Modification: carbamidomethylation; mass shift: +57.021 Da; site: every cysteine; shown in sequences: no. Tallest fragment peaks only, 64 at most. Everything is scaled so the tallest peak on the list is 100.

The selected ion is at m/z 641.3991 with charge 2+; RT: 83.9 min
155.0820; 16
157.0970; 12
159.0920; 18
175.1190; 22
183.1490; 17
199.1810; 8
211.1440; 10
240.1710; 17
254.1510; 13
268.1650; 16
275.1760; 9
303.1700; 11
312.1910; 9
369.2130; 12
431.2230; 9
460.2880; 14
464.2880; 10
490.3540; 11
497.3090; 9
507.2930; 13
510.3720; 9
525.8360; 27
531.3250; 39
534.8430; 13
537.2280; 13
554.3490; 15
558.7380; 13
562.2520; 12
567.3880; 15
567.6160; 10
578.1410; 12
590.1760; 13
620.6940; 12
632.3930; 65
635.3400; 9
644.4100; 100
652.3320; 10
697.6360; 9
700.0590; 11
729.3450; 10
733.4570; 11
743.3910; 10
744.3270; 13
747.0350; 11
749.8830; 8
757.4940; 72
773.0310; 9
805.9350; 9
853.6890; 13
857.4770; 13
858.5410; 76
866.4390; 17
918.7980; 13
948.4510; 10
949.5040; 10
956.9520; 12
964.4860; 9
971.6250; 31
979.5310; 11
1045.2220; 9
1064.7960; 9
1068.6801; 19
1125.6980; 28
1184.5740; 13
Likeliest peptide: GVGPLTILAATLR, very strong, 99%
Modifications: none; Calculated mass: 1280.7816 Da; Precursor mass error: +1.6 ppm; Bond coverage: 9 of 12; Protein match: Uncharacterized protein (TGME49_268990, S8G972); Protein positions: 534-546; Taxon: Toxoplasma gondii; Measured neutral mass: 1280.784 Da
Fragment ions:
- int(GP), 155.0820
- b2+, 157.0970
- y1+, 175.1190
- int(PL-CO), 183.1490
- int(PL), 211.1440
- int(VGP), 254.1510
- int(GPL), 268.1650
- int(PLT), 312.1910
- int(GPLT), 369.2130
- y4+, 460.2880
- b6-H2O+, 507.2930
- y10-H2O++, 525.8360
- y5+, 531.3250
- y10++, 534.8430
- y11-H2O++, 554.3490
- parent-H2O++, 632.3930
- y6+, 644.4100
- b8-H2O+, 733.4570
- y7+, 757.4940
- y8+, 858.5410
- y9+, 971.6250
- y10+, 1068.6801
- y11+, 1125.6980

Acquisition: Origin (species): Toxoplasma gondii ME49. Conditions of this sample: extract: streptavidin enrichment of biotinylated proteins, in-gel tryptic digest. Proteins were subjected to digestion with trypsin.